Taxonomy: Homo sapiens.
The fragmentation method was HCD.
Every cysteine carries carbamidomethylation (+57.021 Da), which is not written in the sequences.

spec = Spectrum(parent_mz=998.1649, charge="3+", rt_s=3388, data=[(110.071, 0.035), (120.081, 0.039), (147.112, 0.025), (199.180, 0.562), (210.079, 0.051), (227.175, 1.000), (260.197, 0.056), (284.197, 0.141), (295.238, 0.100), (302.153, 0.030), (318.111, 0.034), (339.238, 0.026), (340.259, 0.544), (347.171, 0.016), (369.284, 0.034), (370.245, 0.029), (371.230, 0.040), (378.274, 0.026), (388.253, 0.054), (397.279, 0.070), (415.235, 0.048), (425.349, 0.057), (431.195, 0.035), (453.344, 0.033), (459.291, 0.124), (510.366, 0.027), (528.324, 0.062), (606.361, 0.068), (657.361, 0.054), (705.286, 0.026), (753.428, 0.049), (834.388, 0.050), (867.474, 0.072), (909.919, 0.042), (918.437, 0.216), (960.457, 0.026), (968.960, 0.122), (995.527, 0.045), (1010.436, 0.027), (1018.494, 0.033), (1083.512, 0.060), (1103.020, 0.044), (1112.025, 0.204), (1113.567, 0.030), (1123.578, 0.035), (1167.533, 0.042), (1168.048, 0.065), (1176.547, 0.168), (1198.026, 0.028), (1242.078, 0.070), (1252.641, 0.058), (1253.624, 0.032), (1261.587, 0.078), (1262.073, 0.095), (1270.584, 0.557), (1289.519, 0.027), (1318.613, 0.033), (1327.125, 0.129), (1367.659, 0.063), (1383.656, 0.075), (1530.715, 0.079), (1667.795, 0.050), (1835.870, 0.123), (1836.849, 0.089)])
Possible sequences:
  LLLIGM(+15.99)EGNVTPAHYDEQQNFFAQIK - 0.99
Elemental formula: C135H206N34O41S
Calculated mass: 2991.4800 Da
Error: -2.4 ppm
Backbone bonds with an ion: 20 of 25
Observed mass: 2991.473 Da
Fragment matches:
- Imm-H, 110.071
- Imm-F, 120.081
- y1, 147.112
- a2, 199.180
- b2, 227.175
- y2, 260.197
- LIG internal, 284.197
- b3, 340.259
- FAQ internal, 347.171
- y3-H2O, 370.245
- y3-NH3, 371.230
- y3, 388.253
- LLIG internal, 397.279
- a4, 425.349
- b4, 453.344
- y4, 459.291
- b5, 510.366
- y5, 606.361
- y6, 753.428
- y13^2, 834.388
- y7, 867.474
- y15-NH3^2, 909.919
- y15^2, 918.437
- y16-NH3^2, 960.457
- y16^2, 968.960
- y8, 995.527
- y17^2, 1018.494
- b20-NH3^2, 1112.025
- y9, 1123.578
- y21^2, 1242.078
- y10, 1252.641
- y22-H2O^2, 1261.587
- y22-NH3^2, 1262.073
- y22^2, 1270.584
- y23-NH3^2, 1318.613
- y23^2, 1327.125
- y11, 1367.659
- y24^2, 1383.656
- y12, 1530.715
- y13, 1667.795
- y15, 1835.870